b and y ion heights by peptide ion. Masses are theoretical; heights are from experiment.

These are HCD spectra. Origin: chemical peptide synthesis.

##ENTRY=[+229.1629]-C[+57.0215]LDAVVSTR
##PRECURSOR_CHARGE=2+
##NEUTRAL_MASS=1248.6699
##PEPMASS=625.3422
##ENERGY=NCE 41
mass/charge intensity annotation
175.119 74 y1
276.167 5 y2
363.199 15 y3
390.201 33 b1
462.267 7 y4
503.285 13 b2
561.336 6 y5
618.312 93 b3
632.373 100 y6
689.349 100 b4
747.400 14 y7
788.417 83 b5
860.484 17 y8
887.486 20 b6

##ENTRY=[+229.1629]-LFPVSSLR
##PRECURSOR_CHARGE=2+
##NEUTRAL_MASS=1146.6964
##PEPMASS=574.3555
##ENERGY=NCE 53
mass/charge intensity annotation
175.119 83 y1
288.203 9 y2
343.254 100 b1
375.235 6 y3
462.267 7 y4
490.323 100 b2
561.336 3 y5
587.375 5 b3
658.388 9 y6
686.444 6 b4
773.476 2 b5
805.457 3 y7

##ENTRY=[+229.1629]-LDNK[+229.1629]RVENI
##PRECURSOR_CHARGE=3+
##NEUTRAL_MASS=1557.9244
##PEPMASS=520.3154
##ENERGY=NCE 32
mass/charge intensity annotation
132.102 5 y1
246.145 7 y2
343.254 7 b1
375.187 1 y3
458.281 64 b2
465.295 18 b4++
494.311 6 y6++
551.333 100 y7++
572.324 3 b3
608.846 10 y8++
657.401 2 b7++
714.422 1 b8++

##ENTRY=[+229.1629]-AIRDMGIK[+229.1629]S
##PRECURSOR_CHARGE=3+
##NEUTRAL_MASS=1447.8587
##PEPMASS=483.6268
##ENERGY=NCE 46
mass/charge intensity annotation
106.050 6 y1
285.700 12 b3++
301.207 94 b1
343.213 35 b4++
408.734 6 b5++
414.291 63 b2
437.244 17 b6++
463.308 100 y2
493.786 8 b7++
570.393 8 b3
576.392 13 y3
633.413 40 y4
685.419 12 b4
764.454 15 y5
873.481 21 b6
879.481 15 y6
986.565 19 b7

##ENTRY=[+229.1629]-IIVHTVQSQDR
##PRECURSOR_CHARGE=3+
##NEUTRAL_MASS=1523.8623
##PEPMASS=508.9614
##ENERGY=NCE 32
mass/charge intensity annotation
175.119 26 y1
290.146 2 y2
317.151 2 y5++
343.254 11 b1
346.736 52 b4++
397.260 44 b5++
418.204 4 y3
446.795 5 b6++
456.338 36 b2
485.739 7 y8++
505.237 29 y4
510.824 7 b7++
554.340 1 b8++
555.407 100 b3
633.295 65 y5
675.883 7 b10++
692.466 12 b4
732.363 50 y6
793.513 2 b5
833.411 48 y7
892.582 1 b6
970.470 5 y8

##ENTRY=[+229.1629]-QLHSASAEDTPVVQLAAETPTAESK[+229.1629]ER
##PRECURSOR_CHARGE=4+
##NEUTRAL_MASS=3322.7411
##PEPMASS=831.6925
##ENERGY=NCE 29
mass/charge intensity annotation
175.119 13 y1
304.690 8 b3++
348.206 19 b4++
358.229 7 b1
374.729 13 y4++
383.724 15 b5++
427.240 19 b6++
462.759 13 b7++
471.313 12 b2
525.293 4 y7++
527.280 30 b8++
573.819 19 y8++
584.793 57 b9++
608.372 19 b3
624.343 25 y9++
635.317 42 b10++
683.844 35 b11++
685.714 9 y17+++
688.865 27 y10++
695.404 12 b4
724.383 60 y11++
733.378 45 b12++
748.451 10 y4
759.902 100 y12++
766.441 12 b5
782.912 12 b13++
816.444 63 y13++
824.432 5 y21+++
846.941 13 b14++
853.473 12 b6
880.473 52 y14++
924.510 9 b7
930.007 43 y15++
948.531 6 y6
979.541 13 y16++
1028.068 49 y17++
1053.553 16 b8
1078.592 12 y18++
1136.105 11 y19++
1146.632 44 y8
1168.580 31 b9
1200.626 6 y20++
1247.679 15 y9
1269.627 28 b10
1366.680 8 b11
1376.722 16 y10
1447.759 18 y11
1465.748 6 b12
1518.796 11 y12
1631.880 5 y13

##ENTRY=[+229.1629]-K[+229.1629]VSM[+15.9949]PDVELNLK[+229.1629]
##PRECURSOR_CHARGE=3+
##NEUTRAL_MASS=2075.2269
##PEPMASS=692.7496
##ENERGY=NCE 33
mass/charge intensity annotation
294.218 5 b1++
343.752 11 b2++
376.276 73 y1
387.268 35 b3++
460.786 54 b4++
489.360 46 y2
566.825 100 b6++
578.842 11 y8++
587.428 11 b1
603.403 81 y3
616.360 38 b7++
680.881 92 b8++
686.497 3 b2
716.487 59 y4
737.423 24 b9++
773.529 8 b3
794.444 16 b10++
845.529 38 y5
850.987 5 b11++
920.564 14 b4
944.598 30 y6
1059.625 5 y7
1156.677 22 y8

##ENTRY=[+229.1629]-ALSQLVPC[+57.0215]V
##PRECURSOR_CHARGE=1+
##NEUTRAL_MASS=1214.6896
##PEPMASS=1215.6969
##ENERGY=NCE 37
mass/charge intensity annotation
278.117 5 y2
301.207 25 b1
375.170 7 y3
414.291 22 b2
501.323 29 b3
629.382 100 b4
742.466 57 b5
841.534 11 b6

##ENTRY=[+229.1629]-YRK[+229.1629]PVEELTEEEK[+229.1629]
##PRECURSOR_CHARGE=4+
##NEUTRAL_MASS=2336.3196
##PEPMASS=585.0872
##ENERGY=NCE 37
mass/charge intensity annotation
253.163 1 y2++
275.171 2 b2++
317.684 1 y3++
368.243 3 b5+++
376.276 100 y1
411.257 25 b6+++
432.729 2 y5++
453.800 6 b3++
454.271 100 b7+++
491.966 50 b8+++
502.326 1 b4++
505.318 97 y2
525.648 55 b9+++
549.335 2 b2
551.860 4 b5++
568.663 67 b10+++
597.005 3 y11+++
611.677 33 b11+++
634.361 86 y3
654.691 9 b12+++
680.903 75 b7++
737.445 31 b8++
763.404 37 y4
787.969 16 b9++
852.490 16 b10++
864.451 16 y5
917.012 6 b11++
977.535 2 y6
981.533 1 b12++